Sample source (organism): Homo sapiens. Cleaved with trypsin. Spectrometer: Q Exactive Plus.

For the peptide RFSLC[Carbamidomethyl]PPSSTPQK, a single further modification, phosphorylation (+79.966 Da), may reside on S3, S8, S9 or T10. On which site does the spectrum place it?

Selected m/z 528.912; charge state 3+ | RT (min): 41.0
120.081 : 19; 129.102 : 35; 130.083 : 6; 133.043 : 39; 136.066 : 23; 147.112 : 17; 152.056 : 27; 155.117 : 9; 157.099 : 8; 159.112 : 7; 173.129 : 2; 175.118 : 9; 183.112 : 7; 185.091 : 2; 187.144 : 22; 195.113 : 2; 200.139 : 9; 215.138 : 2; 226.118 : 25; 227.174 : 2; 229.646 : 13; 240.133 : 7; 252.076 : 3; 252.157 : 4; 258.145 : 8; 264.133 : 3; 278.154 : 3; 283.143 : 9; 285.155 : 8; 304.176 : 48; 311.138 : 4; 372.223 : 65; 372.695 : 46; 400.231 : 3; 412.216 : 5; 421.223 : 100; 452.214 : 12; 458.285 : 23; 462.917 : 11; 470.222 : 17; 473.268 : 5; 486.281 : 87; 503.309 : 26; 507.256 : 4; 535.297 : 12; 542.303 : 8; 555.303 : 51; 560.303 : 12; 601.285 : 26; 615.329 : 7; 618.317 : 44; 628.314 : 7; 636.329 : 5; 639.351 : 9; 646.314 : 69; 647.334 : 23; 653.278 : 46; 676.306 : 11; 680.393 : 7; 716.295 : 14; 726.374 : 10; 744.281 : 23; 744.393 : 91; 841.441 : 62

site: S3 | peptide: RFS[Phospho]LC[Carbamidomethyl]PPSSTPQK. The site that agrees with y8++ at 421.223, y7 at 744.393 and y8 at 841.441 is S3 and not S8. The modification must be on S3, not on S9, to fit y8++ at 421.223, y7 at 744.393 and y8 at 841.441. Modification at S3 explains y8++ at 421.223, y7 at 744.393 and y8 at 841.441; modification at T10 does not.

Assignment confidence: 0.99
Fragment matches:
- 120.081: Imm-F
- 129.102: y1-H2O
- 133.043: Imm-C(cam)
- 147.112: y1
- 185.091: int(PS)
- 195.113: int(PP)
- 226.118: int(PQ)
- 258.145: y2-NH3
- 304.176: b2
- 372.223: y3
- 372.695: y7++
- 412.216: y8-H2O++
- 421.223: y8++
- 470.222: int(PPSST)
- 473.268: y4
- 486.281: b4-H3PO4
- 560.303: y5
- 646.314: b5-H3PO4
- 647.334: y6
- 716.295: a5
- 726.374: y7-H2O
- 744.281: b5
- 744.393: y7
- 841.441: y8